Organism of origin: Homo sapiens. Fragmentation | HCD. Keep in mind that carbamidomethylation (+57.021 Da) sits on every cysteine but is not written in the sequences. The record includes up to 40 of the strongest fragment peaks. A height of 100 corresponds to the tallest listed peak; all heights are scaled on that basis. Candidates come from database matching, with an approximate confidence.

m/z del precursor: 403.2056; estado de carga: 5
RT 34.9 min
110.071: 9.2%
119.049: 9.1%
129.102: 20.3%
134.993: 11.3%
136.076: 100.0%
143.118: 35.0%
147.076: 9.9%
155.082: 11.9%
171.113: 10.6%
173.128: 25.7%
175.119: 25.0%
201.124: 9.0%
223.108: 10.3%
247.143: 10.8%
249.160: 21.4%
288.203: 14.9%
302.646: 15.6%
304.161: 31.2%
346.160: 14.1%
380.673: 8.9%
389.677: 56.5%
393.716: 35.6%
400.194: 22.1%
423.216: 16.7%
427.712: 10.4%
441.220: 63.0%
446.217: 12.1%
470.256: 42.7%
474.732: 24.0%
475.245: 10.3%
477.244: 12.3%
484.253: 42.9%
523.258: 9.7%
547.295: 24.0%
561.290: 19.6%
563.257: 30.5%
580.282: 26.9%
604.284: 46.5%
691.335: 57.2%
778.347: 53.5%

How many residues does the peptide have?
Its length is 16 residues.

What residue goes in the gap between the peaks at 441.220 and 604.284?
A residue mass of 163.063, that of tyrosine (Y), matches the observed gap of 163.064.

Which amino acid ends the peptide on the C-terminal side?
Arginine (R)

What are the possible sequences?
* RNEYKLYPGLSSYHER [99%]

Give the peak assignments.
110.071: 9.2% [immonium H]
119.049: 9.1% [none]
129.102: 20.3% [none]
134.993: 11.3% [none]
136.076: 100.0% [immonium Y]
143.118: 35.0% [internal GL-CO]
147.076: 9.9% [none]
155.082: 11.9% [internal PG]
171.113: 10.6% [internal GL]
173.128: 25.7% [internal LS-CO]
175.119: 25.0% [y1]
201.124: 9.0% [internal LS]
223.108: 10.3% [none]
247.143: 10.8% [none]
249.160: 21.4% [none]
288.203: 14.9% [none]
302.646: 15.6% [y4++]
304.161: 31.2% [y2]
346.160: 14.1% [y5++]
380.673: 8.9% [y6-H2O++]
389.677: 56.5% [y6++]
393.716: 35.6% [b6-H2O++]
400.194: 22.1% [b3]
423.216: 16.7% [none]
427.712: 10.4% [none]
441.220: 63.0% [y3]
446.217: 12.1% [y7++]
470.256: 42.7% [none]
474.732: 24.0% [y8++]
475.245: 10.3% [b7-H2O++]
477.244: 12.3% [none]
484.253: 42.9% [b7++]
523.258: 9.7% [y9++]
547.295: 24.0% [none]
561.290: 19.6% [b9++]
563.257: 30.5% [b4]
580.282: 26.9% [none]
604.284: 46.5% [y4]
691.335: 57.2% [none]
778.347: 53.5% [y6]

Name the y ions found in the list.
y1, y2, y3, y4, y5, y6, y7, y8 and y9.

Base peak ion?
m/z 136.076 is assigned as immonium Y, that is, the immonium ion of tyrosine.

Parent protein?
SH3 domain-containing YSC84-like protein 1 (SH3YL1, Q96HL8), residues 263 to 278.